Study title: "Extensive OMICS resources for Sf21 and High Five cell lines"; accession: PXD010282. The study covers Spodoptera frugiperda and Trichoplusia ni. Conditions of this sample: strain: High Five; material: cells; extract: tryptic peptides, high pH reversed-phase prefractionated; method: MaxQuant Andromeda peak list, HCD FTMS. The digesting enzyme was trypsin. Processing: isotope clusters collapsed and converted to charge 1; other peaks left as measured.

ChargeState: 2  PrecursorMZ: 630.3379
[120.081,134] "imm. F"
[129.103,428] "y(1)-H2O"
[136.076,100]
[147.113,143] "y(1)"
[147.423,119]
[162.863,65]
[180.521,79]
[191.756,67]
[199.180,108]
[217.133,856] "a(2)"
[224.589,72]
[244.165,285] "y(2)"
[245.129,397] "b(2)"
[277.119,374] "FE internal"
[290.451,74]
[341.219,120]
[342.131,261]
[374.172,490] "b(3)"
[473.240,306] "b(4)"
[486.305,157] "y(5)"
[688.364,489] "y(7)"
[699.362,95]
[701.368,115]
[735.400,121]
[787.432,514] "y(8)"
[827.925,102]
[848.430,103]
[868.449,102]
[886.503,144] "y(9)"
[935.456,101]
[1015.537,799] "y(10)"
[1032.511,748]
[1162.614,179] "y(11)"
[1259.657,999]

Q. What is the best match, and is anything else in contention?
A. PFEVVSDGGKPK
Confidence: 0.99

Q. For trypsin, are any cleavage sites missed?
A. Missed sites: 0.

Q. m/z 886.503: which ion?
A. m/z 886.503 = y(9); the last 9 residues (VVSDGGKPK), charge 1+.